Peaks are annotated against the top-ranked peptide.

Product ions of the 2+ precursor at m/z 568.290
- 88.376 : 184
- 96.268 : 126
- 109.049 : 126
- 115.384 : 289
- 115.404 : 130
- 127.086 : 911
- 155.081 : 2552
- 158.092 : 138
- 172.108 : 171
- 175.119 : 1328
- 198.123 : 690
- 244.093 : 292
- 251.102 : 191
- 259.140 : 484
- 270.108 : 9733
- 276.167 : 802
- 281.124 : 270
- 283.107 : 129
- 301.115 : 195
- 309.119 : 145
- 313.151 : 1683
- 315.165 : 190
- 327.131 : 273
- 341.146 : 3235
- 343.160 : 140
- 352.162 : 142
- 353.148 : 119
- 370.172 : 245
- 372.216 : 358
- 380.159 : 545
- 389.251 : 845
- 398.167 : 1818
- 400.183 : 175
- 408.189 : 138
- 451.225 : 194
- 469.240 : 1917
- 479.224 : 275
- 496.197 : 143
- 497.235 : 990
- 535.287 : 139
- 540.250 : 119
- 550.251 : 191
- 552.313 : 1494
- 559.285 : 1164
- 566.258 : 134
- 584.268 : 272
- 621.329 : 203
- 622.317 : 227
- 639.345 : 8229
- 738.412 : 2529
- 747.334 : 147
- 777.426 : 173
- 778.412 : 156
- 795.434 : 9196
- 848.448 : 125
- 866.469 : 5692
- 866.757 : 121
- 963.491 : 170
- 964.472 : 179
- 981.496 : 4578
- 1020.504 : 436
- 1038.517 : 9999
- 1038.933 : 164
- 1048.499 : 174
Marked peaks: 175.12 -> y1+, 276.17 -> y2+, 389.25 -> y3+, 552.31 -> y4+, 639.35 -> y5+, 738.41 -> y6+, 795.43 -> y7+, 866.47 -> y8+, 981.50 -> y9+, 1038.52 -> y10+, 155.08 -> b2+, 270.11 -> b3+, 341.15 -> b4+, 398.17 -> b5+, 497.24 -> b6+, 584.27 -> b7+, 747.33 -> b8+, 158.09 -> y1-NH3+, 259.14 -> y2-NH3+, 535.29 -> y4-NH3+, 621.33 -> y5-H2O+, 622.32 -> y5-NH3+, 777.43 -> y7-H2O+, 778.41 -> y7-NH3+, 963.49 -> y9-H2O+, 964.47 -> y9-NH3+, 1020.50 -> y10-H2O+, 380.16 -> b5-H2O+, 479.22 -> b6-H2O+, 566.26 -> b7-H2O+, 127.09 -> a2+, 313.15 -> a4+, 370.17 -> a5+, 469.24 -> a6+, 559.29 -> precursor-H2O++, 244.09 -> internal GDA, 251.10 -> internal SY, 301.12 -> internal GDAG, 315.17 -> internal AGVS, 343.16 -> internal DAGV
Sequences that fit:
1) PGDAGVSYLTR (confidence 99%)
Modified residues: none | Formula: C49H78N14O17 | Matched intensity: 94% | Cleavages seen: 10 of 10 | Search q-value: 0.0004

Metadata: Sample conditions: organism: Saccharomyces cerevisiae. Enzymatic digestion was performed using trypsin. Peptide fragmentation: HCD.